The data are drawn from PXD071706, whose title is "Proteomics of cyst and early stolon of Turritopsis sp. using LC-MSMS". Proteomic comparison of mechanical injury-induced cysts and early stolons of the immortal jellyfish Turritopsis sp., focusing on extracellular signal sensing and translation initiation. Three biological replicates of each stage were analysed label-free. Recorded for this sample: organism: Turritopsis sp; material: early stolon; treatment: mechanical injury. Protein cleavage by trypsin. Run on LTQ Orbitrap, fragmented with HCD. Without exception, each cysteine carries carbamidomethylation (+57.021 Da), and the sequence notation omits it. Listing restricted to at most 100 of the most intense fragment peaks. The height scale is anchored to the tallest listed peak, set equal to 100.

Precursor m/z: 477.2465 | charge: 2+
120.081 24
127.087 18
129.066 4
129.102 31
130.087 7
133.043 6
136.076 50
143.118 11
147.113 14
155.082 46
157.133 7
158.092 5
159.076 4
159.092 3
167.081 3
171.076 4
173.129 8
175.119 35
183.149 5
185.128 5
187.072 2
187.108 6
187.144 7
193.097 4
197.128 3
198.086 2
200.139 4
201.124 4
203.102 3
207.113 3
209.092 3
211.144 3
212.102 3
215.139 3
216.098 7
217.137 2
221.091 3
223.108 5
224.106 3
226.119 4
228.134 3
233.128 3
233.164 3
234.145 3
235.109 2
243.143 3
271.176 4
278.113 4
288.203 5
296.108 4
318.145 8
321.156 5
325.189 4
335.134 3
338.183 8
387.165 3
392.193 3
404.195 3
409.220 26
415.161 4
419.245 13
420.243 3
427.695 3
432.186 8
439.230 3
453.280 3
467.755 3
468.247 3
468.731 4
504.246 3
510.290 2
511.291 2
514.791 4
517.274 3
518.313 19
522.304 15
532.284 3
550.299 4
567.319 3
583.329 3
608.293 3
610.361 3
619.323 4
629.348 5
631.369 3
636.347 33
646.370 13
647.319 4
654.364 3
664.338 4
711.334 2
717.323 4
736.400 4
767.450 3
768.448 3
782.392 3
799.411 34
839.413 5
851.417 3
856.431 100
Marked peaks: 175.119 y1; 338.183 y2; 409.220 y3; 522.304 y4; 636.347 y5; 799.411 y6; 856.431 y7; 155.082 b2; 318.145 b3; 432.186 b4; 158.092 y1-NH3; 321.156 y2-NH3; 392.193 y3-NH3; 619.323 y5-NH3; 839.413 y7-NH3; 415.161 b4-NH3; 127.087 a2; 404.195 a4; 468.731 precursor-NH3(2+); 157.133 internal IA-CO; 185.128 internal IA; 193.097 internal GY-CO; 200.139 internal NI-CO; 207.113 internal AY-CO; 221.091 internal GY; 228.134 internal NI; 235.109 internal AY; 278.113 internal YN; 335.134 internal GYN; 136.076 immonium Y
Likeliest peptide: PGYNIAYR
Certainty: 99%
Runners-up: none found
Modifications: none
Molecular formula: C44H64N12O12
Monoisotopic mass: 952.4767 Da
Precursor mass error: +1.9 ppm
Explained intensity: 56%
Backbone bonds with an ion: 7 of 7
Residues the ladder does not order: none